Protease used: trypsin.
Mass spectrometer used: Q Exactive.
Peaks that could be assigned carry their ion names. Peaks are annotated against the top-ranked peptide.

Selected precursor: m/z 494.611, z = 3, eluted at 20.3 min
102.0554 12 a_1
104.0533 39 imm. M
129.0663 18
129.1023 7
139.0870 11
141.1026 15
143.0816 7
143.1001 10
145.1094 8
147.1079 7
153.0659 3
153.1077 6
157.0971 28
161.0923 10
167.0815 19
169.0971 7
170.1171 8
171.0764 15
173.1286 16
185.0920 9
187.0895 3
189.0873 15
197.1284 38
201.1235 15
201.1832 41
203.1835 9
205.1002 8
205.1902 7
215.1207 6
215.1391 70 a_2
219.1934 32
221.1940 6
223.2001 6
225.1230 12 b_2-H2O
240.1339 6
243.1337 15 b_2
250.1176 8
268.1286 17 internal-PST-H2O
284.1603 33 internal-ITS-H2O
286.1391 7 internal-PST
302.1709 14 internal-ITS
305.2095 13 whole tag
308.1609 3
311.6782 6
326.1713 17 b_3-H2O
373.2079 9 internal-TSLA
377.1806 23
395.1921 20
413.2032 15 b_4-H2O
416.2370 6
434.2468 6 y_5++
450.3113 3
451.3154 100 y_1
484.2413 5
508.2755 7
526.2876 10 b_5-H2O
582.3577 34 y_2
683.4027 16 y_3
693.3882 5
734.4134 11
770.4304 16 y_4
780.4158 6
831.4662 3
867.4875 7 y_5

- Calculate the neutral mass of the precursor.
  1480.811 Da, found by subtracting 1.00728 from the m/z and multiplying the difference by 3.

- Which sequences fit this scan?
  EITSLAPSTMK(+304.21)
Posterior probability: 99%

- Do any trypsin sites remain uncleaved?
  Missed sites: 0.

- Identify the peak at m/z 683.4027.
  The peak at m/z 683.4027 comes from y_3, that is, the last 3 residues (TMK), charge 1+.

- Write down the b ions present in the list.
  b2.

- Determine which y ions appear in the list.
  y1, y2, y3, y4 and y5.